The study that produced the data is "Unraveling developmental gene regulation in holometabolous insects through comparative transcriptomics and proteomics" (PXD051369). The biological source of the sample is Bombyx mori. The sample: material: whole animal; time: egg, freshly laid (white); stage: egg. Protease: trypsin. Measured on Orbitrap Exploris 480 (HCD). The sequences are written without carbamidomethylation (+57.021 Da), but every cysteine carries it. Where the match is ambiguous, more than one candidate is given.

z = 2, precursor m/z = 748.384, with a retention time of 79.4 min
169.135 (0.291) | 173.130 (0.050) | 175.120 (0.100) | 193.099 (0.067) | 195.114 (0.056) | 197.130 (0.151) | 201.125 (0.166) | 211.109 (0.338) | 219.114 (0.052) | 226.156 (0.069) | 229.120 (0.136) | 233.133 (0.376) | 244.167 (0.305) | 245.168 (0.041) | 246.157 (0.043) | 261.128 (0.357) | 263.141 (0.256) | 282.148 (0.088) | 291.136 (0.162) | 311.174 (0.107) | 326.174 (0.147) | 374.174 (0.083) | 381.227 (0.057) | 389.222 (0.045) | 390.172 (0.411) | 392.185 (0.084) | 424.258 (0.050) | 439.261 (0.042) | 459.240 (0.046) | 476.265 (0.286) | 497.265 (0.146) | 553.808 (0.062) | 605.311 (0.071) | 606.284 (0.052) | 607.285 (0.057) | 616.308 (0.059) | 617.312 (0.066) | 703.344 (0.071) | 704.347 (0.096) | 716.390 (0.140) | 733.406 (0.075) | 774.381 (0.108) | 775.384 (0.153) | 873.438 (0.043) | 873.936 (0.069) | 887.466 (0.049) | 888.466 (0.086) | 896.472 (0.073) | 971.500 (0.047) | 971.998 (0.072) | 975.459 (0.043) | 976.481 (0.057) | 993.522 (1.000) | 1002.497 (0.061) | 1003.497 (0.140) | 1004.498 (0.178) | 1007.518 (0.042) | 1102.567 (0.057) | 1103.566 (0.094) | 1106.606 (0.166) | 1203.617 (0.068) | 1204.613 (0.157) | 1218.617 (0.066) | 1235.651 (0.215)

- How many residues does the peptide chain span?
  12 residues in total.

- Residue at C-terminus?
  Arginine, written R.

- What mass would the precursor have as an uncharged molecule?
  (m/z − 1.00728) × 2 = 1494.753 Da.

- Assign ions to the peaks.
  y1 +R at 175.120 | y4 +PGF at 476.265 | y5 +E at 605.311 | y6 +K at 733.406 | y7 +Y at 896.472 | y8 +P at 993.522 | y8²⁺ at 497.265 | y9 +L at 1106.606 | y9²⁺ at 553.808 | y10 +E at 1235.651 | b2 +M(+15.99)I at 261.128 | b3 +E at 390.172 | y4-NH3 at 459.240 | y10-NH3 at 1218.617 | b2-CH4SO at 197.130 | b3-CH4SO at 326.174 | b4-CH4SO at 439.261 | b8-H2O at 1002.497 | b8-NH3 at 1003.497 | a2 at 233.133 | parent-CH4SO²⁺ at 716.390 | internal PYK at 389.222

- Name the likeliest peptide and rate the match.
  M(+15.99)IELPYKEPGFR [90%]

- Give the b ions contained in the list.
  b2 and b3.

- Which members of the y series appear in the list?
  y1, y4, y5, y6, y7, y8, y9 and y10.

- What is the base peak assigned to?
  Peak m/z 993.522 -> y8: the last 8 residues (PYKEPGFR), charge 1+.

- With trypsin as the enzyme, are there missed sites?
  n = 1; after K7.